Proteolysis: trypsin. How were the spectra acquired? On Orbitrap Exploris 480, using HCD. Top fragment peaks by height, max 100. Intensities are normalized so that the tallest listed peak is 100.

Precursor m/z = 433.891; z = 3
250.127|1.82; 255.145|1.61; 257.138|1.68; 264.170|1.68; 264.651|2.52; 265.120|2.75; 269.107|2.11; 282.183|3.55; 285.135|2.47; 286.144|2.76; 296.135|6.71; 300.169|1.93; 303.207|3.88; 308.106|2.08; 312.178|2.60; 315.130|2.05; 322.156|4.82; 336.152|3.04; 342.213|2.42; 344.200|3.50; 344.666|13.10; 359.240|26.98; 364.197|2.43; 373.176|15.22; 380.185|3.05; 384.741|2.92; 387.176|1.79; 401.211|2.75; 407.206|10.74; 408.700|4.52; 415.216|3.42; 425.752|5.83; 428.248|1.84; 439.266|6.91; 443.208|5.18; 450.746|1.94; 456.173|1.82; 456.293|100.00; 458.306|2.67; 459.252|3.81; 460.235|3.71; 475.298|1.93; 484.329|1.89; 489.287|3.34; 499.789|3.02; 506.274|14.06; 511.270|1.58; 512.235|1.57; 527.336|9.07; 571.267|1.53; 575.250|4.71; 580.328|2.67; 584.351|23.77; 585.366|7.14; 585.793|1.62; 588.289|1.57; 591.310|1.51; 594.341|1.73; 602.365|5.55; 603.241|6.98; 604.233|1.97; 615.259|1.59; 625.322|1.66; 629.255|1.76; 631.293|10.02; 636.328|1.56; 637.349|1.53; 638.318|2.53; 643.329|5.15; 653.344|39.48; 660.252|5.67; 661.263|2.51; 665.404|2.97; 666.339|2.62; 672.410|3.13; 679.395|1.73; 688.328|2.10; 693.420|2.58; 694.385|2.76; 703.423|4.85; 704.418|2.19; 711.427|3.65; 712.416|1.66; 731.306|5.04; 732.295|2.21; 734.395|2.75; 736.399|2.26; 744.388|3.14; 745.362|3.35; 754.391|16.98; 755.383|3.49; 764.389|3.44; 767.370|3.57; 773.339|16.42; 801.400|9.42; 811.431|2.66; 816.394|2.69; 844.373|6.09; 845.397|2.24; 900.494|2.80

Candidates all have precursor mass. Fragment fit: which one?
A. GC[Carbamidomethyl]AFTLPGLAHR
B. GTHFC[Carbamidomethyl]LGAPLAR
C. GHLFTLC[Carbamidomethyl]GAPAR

B; GTHFC[Carbamidomethyl]LGAPLAR. A count of matched b and y ions gives 1 for A, 11 for B and 2 for C.

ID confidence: 99%
Assignments:
ion	m/z
y5^2+	264.170
int APL	282.183
b3	296.135
y3-NH3	342.213
y3	359.240
b7^2+	387.176
y4-NH3	439.266
b4	443.208
y4	456.293
y5	527.336
y6	584.351
b5	603.241
b7	773.339
b8	844.373